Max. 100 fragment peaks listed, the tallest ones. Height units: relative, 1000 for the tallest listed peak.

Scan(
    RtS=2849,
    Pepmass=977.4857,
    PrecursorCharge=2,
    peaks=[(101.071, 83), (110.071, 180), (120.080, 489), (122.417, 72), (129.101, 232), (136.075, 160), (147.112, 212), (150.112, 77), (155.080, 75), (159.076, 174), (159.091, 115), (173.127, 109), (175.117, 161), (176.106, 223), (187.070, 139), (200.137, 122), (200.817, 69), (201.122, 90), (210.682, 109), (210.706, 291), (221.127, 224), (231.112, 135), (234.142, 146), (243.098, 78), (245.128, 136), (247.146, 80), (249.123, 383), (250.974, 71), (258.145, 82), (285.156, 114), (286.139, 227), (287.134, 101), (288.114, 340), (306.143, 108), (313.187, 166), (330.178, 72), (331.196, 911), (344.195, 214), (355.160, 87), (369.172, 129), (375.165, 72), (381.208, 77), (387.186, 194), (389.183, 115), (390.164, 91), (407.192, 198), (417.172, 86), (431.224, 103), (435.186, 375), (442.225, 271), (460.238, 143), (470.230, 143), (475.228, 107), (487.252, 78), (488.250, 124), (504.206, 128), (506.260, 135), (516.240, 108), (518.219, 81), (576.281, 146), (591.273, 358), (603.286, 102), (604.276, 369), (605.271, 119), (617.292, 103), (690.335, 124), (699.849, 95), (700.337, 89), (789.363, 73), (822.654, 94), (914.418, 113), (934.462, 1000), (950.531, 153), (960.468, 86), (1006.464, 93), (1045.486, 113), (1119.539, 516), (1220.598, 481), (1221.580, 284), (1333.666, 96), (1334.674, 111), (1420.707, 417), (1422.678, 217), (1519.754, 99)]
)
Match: unidentified

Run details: The proteins had been digested by trypsin. The peptides were measured on Q Exactive HF-X.